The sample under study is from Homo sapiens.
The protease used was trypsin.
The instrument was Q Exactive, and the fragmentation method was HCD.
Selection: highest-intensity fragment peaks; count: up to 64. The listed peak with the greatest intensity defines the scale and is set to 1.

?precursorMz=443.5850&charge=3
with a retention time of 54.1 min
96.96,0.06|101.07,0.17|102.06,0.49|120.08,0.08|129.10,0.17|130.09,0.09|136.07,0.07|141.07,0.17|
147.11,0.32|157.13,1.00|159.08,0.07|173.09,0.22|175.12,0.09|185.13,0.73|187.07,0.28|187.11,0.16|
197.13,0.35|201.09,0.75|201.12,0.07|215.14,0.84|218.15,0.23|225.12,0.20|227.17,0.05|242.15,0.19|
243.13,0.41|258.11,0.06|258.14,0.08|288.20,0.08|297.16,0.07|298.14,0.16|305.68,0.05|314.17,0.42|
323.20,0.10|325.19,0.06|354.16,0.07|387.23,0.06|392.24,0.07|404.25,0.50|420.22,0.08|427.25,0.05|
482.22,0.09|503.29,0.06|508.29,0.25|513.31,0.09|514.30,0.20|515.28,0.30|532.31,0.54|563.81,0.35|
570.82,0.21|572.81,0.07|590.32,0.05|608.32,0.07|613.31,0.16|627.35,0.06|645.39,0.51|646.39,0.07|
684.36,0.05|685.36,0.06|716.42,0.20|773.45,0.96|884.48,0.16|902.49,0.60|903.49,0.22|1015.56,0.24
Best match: LAELEGALQK[Carboxymethyl]AK
ID confidence: moderate
Peak identities: 101.07 imm Q | 102.06 imm E | 129.10 y1-H2O | 130.09 y1-NH3 | 147.11 y1 | 157.13 a2 | 159.08 EG-CO internal | 173.09 AE-CO internal | 185.13 b2 | 187.07 EG internal | 201.09 AE internal | 201.12 y2-NH3 | 215.14 EL-CO internal | 218.15 y2 | 225.12 EL-H2O internal | 242.15 LQ internal | 243.13 EL internal | 258.11 EGA internal | 258.14 y4-NH3++ | 314.17 b3 | 323.20 y5++ | 387.23 y7++ | 404.25 y3 | 427.25 b4 | 508.29 y9++ | 514.30 y4-H2O | 515.28 y4-NH3 | 532.31 y4 | 563.81 y10-H2O++ | 572.81 y10++ | 608.32 y11++ | 613.31 b6 | 645.39 y5 | 684.36 b7 | 716.42 y6 | 773.45 y7 | 884.48 y8-H2O | 902.49 y8 | 1015.56 y9